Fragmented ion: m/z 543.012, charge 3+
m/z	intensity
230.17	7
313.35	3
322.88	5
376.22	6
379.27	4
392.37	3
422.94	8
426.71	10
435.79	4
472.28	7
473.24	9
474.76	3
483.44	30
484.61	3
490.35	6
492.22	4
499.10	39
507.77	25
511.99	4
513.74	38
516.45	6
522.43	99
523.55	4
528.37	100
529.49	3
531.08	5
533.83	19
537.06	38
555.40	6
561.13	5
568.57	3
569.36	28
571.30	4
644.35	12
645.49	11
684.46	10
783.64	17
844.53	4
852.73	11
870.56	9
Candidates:
1. (tmt)-VLELVSIT(-h2o)ANK(tmt) (prob. 0.90)
Modifications: a TMT 6/10/11-plex tag on the N-terminus, dehydration on T8 and a TMT 6/10/11-plex tag on K11 | Monoisotopic mass: 1626.0122 Da | Share of listed intensity explained: 53% | Backbone bonds with an ion: 8 of 10
Labelled peaks: 322.88 -> y4^2+, 376.22 -> y1, 379.27 -> y5^2+, 392.37 -> b5^2+, 422.94 -> y6^2+, 426.71 -> b6-H2O^2+, 435.79 -> b6^2+, 473.24 -> y2-NH3, 483.44 -> b7-H2O^2+, 490.35 -> y2, 528.37 -> y8^2+, 533.83 -> b8^2+, 537.06 -> precursor-H2O^3+, 569.36 -> b9^2+, 571.30 -> b3, 644.35 -> y4, 684.46 -> b4, 783.64 -> b5, 844.53 -> y6, 870.56 -> b6

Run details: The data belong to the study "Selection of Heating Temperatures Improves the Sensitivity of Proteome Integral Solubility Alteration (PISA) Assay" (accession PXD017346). Material from Homo sapiens was analysed. The study evaluates how the choice of heating temperatures affects the sensitivity of the proteome integral solubility alteration (PISA) thermal shift assay. Human cell line lysate was treated with a ligand (here 10 mM NAD) or control, heated at selected temperatures (52 and 54 °C), and the soluble fractions were compared by TMT-based quantitative proteomics. Sample details: material: cell line lysate. The protein sample was treated with trypsin for digestion. Recorded with CID fragmentation (instrument: Orbitrap Fusion). Fragment m/z values are accurate only to about 0.5.